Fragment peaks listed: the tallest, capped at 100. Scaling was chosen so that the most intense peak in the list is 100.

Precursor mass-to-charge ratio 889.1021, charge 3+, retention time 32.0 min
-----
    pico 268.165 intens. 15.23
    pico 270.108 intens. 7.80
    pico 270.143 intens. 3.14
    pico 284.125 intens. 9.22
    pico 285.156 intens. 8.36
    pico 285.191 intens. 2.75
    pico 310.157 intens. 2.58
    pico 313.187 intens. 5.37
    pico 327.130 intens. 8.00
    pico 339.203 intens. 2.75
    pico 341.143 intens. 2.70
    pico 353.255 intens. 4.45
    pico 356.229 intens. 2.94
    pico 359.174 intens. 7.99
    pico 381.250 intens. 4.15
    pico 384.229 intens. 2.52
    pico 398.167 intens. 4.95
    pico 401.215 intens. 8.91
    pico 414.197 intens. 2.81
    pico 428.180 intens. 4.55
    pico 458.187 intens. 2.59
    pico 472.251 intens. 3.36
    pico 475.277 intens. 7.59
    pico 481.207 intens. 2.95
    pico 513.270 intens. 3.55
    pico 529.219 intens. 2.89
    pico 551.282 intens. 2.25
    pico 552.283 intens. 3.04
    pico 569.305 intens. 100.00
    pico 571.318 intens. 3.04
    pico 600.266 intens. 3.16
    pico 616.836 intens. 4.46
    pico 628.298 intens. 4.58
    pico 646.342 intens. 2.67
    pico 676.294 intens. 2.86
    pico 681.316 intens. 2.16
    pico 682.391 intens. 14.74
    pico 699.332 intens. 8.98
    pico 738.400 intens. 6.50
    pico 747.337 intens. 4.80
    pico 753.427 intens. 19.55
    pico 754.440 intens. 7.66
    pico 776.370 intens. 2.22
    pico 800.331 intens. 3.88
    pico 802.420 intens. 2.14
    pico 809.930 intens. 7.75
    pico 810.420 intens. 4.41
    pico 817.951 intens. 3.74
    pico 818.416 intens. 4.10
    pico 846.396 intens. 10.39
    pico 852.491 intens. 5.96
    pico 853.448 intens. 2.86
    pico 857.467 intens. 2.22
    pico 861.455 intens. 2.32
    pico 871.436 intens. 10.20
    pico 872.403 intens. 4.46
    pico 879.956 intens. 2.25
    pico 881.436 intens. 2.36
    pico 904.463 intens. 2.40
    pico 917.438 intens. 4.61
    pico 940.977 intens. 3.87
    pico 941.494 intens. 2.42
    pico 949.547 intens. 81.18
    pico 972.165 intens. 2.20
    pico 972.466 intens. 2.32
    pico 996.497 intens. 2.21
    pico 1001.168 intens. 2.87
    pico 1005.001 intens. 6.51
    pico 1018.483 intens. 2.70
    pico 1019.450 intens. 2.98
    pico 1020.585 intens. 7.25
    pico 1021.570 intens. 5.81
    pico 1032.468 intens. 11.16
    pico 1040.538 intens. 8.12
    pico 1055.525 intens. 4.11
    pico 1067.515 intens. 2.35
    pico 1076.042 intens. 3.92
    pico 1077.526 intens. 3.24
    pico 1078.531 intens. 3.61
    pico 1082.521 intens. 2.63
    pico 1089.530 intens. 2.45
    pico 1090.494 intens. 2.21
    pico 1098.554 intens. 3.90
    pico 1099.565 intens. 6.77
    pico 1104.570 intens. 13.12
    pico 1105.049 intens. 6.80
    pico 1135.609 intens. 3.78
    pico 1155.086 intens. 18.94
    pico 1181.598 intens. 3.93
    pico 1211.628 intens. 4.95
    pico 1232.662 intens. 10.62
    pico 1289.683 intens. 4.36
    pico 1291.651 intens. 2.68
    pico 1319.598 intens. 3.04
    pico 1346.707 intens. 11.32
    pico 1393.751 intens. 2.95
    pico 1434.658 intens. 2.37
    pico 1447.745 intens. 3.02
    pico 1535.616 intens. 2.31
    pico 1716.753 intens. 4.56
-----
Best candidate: VAAAAEDAFADWTGGPDAPVAIPAPER (0.99)
Mods: none
Intensity explained: 61%
Bond coverage: 21 of 26
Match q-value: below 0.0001
Neutral mass: 2664.284 Da
Residues the ladder does not order: V1-A4, P25-R27
Peaks accounted for: 268.165 internal APV, 270.108 internal GPD, 284.125 internal PDA, 285.156 y5^2+, 285.191 a4, 313.187 b4, 327.130 internal GGPD, 339.203 internal APVA, 341.143 internal GPDA, 356.229 a5, 381.250 internal PVAI, 384.229 b5, 401.215 y3, 472.251 y4, 475.277 y9^2+, 513.270 b6, 551.282 internal PDAPVA, 552.283 y5-NH3, 569.305 y5, 616.836 y12^2+, 628.298 b7, 681.316 b8-H2O, 682.391 y6, 699.332 b8, 753.427 y7, 846.396 b9, 852.491 y8, 917.438 b10, 949.547 y9, 1020.585 y10, 1032.468 b11, 1135.609 y11, 1232.662 y12, 1289.683 y13, 1319.598 b13, 1346.707 y14, 1447.745 y15, 1716.753 b18

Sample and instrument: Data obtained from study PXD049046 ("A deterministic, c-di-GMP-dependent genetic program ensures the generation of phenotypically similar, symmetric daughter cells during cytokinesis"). The sample was sourced from Myxococcus xanthus. Experimental condition: material: cells; treatment: biotin 100 µM and cephalexin 35 µg/ml; time: 4 h; medium: 1% CTT liquid medium; extract: streptavidin enrichment of biotinylated proteins, on-bead tryptic digest. Proteolytic enzyme: trypsin. Measured on Orbitrap Exploris 480 (HCD).